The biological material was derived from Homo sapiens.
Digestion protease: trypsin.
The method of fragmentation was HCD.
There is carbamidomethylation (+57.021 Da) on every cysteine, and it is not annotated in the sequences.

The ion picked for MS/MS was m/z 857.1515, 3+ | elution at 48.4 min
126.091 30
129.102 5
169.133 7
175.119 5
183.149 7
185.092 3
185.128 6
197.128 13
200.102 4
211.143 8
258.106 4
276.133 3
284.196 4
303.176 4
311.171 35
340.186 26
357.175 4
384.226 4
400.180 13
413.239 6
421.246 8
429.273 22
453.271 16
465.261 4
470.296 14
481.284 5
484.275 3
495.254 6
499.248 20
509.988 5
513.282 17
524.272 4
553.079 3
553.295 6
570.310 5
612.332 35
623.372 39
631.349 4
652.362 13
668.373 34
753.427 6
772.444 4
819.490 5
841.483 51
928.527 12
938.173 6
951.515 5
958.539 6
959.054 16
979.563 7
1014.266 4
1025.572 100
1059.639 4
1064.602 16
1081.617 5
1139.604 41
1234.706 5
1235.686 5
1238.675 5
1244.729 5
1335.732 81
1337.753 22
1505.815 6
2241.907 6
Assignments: 175.119 [y1 +R] | 303.176 [y2 +Q] | 631.349 [y5 +SQL] | 841.483 [y7 +PL] | 421.246 [y7^2] | 928.527 [y8 +S] | 1025.572 [y9 +P] | 513.282 [y9^2] | 1139.604 [y10 +N] | 570.310 [y10^2] | 1238.675 [y11 +V] | 1335.732 [y12 +P] | 668.373 [y12^2] | 1505.815 [y13 +K[Acetyl]] | 753.427 [y13^2] | 979.563 [y17^2] | 185.128 [b2 +IA] | 384.226 [b4 +AQ] | 612.332 [b6 +EV] | 951.515 [b9 +PIE] | 1064.602 [b10 +I] | 1234.706 [b11 +K[Acetyl]] | 495.254 [b5-18] | 169.133 [internal-VP-28] | 183.149 [internal-PI-28] | 185.092 [internal-PS] | 197.128 [internal-VP] | 200.102 [internal-AQ] | 211.143 [internal-PI] | 258.106 [internal-QE] | 284.196 [internal-IK[Acetyl]] | 311.171 [internal-PVN] | 340.186 [internal-PIE] | 357.175 [internal-QEV] | 400.180 [internal-AAQE] | 413.239 [internal-EIK[Acetyl]] | 453.271 [internal-PIEI] | 623.372 [internal-PIEIK[Acetyl]] | 126.091 [imm K(ac)-17]
Shortlist:
1. IAAQEVPIEIK[Acetyl]PVNPSPLSQLQR, 0.99
PTMs: acetylation on K11; Elemental formula: C115H193N31O35; Calculated monoisotopic mass: 2568.4275 Da; Matched intensity: 78%; Bond coverage: 14 of 22; Protein match: Acyl-coenzyme A thioesterase 8 (ACOT8, O14734); Residues: 178-200; Species: Homo sapiens